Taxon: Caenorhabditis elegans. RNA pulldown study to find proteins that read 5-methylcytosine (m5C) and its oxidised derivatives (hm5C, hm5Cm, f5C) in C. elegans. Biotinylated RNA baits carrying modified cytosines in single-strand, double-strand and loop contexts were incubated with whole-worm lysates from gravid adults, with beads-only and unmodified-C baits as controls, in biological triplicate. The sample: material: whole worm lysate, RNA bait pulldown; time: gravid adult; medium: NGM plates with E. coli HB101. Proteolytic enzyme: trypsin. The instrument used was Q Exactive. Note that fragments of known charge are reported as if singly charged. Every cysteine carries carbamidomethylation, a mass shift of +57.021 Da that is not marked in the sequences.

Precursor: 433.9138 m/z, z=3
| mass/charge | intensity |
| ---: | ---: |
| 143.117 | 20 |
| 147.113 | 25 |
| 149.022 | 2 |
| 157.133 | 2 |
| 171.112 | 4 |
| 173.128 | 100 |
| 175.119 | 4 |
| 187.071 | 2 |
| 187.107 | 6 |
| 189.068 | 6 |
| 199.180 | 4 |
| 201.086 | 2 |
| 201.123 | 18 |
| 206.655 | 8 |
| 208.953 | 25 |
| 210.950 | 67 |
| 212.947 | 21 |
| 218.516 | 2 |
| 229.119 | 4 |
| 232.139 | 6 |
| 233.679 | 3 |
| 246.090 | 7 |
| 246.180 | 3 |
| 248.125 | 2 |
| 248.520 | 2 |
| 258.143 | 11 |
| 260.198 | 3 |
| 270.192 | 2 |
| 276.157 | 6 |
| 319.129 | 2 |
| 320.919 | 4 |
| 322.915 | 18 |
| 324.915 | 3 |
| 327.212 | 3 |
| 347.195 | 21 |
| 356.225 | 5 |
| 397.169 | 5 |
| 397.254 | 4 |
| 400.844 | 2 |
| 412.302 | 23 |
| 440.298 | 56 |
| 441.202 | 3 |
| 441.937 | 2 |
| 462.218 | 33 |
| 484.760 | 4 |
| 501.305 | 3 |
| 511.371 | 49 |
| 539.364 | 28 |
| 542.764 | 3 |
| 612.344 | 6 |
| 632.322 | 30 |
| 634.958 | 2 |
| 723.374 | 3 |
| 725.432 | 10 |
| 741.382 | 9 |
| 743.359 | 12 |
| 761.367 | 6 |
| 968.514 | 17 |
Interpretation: LRGLVEGLDAEK
Match probability: 99%
Molecular formula: C56H98N16O19
Theoretical neutral mass: 1298.7194 Da
Error: +0.1 ppm
Matched intensity: 43%
Bond coverage: 10 of 11
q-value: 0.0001
Protein match: Eukaryotic translation initiation factor 3 subunit A (egl-45, P34339)
Position in protein: 541-552
Protein's organism: Caenorhabditis elegans
Precursor neutral mass: 1298.720 Da
Matched peaks: y1 (147.11), y2-H2O (258.14), b2 (270.19), y2 (276.16), b3 (327.21), y3 (347.20), a4 (412.30), b4 (440.30), y4 (462.22), a5 (511.37), b5 (539.36), y6 (632.32), b7 (725.43), y7-H2O (743.36), y7 (761.37)